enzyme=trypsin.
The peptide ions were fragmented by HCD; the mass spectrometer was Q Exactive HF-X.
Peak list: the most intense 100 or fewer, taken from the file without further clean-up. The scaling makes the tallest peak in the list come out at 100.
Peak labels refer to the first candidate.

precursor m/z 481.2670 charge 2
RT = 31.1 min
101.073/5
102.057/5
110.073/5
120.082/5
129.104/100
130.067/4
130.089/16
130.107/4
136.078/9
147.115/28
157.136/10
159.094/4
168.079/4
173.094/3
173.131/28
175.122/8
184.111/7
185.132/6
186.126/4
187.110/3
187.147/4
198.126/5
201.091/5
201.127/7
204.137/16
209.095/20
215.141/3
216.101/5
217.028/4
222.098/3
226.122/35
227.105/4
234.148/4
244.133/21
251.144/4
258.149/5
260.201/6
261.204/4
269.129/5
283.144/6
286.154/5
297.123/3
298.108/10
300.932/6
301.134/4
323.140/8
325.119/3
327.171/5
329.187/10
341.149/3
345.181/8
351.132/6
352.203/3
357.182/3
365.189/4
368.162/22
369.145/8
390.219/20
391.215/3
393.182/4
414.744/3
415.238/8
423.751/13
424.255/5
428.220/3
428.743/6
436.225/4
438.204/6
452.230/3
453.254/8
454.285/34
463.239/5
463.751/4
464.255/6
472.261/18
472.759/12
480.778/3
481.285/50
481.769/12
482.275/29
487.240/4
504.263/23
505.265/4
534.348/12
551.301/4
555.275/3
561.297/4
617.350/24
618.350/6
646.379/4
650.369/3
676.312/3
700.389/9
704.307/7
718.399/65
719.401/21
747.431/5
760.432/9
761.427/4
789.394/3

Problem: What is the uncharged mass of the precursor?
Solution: The value is 960.519 Da, the product of (m/z − 1.00728) and 2.

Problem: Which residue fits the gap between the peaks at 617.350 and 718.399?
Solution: A difference of 101.049 is observed; it matches threonine (T), residue mass 101.048.

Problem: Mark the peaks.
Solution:
147.115	y1
204.137	y2
390.219	y3
504.263	y4
617.350	y5
718.399	y6
423.751	y7(2+)
244.133	b2
345.181	b3
129.104	y1-18
130.089	y1-17
186.126	y2-18
187.110	y2-17
487.240	y4-17
700.389	y6-18
414.744	y7-18(2+)
415.238	y7-17(2+)
226.122	b2-18
227.105	b2-17
327.171	b3-18
472.261	precursor-18(2+)
329.187	internal TIN
159.094	immonium W
130.107	y1-18 M+1
424.255	y7(2+) M+1
472.759	precursor-18(2+) M+1
505.265	y4 M+1
618.350	y5 M+1
719.401	y6 M+1

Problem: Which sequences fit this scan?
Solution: DKTINWGK - near certain, 99%

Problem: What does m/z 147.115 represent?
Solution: The annotation at m/z 147.115 is y1, which stands for the last residue (K), charge 1+.

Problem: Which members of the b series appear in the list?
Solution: b2 and b3.

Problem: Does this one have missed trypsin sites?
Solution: Yes, 1: after K2.

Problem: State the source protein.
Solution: Uncharacterized protein (BTBSAS_90058, A0A1D2LPM0, Brochothrix thermosphacta), residues 29 to 36.